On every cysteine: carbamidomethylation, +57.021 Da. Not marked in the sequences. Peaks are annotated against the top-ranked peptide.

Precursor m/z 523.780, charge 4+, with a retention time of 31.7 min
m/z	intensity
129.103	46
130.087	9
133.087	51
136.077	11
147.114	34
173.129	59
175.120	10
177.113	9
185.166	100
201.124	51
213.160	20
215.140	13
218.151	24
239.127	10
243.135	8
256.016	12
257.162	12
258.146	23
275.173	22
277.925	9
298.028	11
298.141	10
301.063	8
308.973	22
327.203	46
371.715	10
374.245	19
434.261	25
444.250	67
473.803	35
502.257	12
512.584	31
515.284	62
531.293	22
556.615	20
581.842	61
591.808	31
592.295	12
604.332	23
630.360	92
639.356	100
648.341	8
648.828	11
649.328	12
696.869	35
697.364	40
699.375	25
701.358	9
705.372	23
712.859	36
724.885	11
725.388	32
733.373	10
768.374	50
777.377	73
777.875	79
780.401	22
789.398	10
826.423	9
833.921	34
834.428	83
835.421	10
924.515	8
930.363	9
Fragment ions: 147.11 is y1 | 218.15 is y2 | 444.25 is y4 | 515.28 is y5 | 258.15 is y5^2 | 175.12 is b4^3 | 473.80 is b8^2 | 581.84 is b10^2 | 639.36 is b11^2 | 696.87 is b12^2 | 725.39 is b13^2 | 789.40 is b14^2 | 649.33 is b18^3 | 129.10 is y1-18 | 130.09 is y1-17 | 201.12 is y2-17 | 630.36 is b11-18^2 | 780.40 is b14-18^2 | 298.14 is int APE | 327.20 is int QVV
Candidate sequences:
  RPLRPQVVTDDDGQAPEAK 0.90
Modified residues: none
Elemental formula: C88H146N28O31
Monoisotopic mass: 2091.0709 Da
Matched intensity: 41%
Order not shown by the fragments: R1-R4, P5-V8, T9-D10, P16-E17

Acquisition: Sample origin: Homo sapiens. The protease here was trypsin. Spectra were acquired by HCD fragmentation.